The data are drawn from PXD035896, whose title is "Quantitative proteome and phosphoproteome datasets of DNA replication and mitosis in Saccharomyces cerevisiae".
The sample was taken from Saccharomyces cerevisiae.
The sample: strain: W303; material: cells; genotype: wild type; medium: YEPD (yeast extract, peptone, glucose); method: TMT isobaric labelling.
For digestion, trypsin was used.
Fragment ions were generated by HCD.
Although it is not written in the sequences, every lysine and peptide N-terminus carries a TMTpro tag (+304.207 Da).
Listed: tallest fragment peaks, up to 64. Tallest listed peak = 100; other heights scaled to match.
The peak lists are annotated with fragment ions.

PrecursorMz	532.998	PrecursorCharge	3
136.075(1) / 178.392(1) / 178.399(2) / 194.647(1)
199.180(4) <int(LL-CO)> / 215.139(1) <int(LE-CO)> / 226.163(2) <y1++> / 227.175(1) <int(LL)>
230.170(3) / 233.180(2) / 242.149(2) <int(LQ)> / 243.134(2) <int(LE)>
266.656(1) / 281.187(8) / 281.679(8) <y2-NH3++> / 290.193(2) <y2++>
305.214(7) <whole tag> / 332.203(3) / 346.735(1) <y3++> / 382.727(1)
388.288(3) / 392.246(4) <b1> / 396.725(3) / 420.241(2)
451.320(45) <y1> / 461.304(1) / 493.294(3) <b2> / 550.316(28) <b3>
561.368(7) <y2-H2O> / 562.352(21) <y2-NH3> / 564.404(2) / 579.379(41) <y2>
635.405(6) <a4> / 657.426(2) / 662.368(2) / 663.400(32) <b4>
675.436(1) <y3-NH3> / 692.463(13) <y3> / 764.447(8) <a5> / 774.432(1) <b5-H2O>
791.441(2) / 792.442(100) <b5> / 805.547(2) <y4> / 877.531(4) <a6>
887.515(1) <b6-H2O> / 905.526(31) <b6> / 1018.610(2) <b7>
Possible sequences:
1. STGLELLQK: very strong, 99%
Molecular formula: C59[13C]14H127N13[15N]4O21; Theoretical neutral mass: 1595.9744 Da; Explained intensity: 91%; Bonds covered: 8 of 8; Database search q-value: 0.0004; Taxon: Saccharomyces cerevisiae; Precursor neutral mass: 1595.972 Da; Residues whose order the peaks leave open: none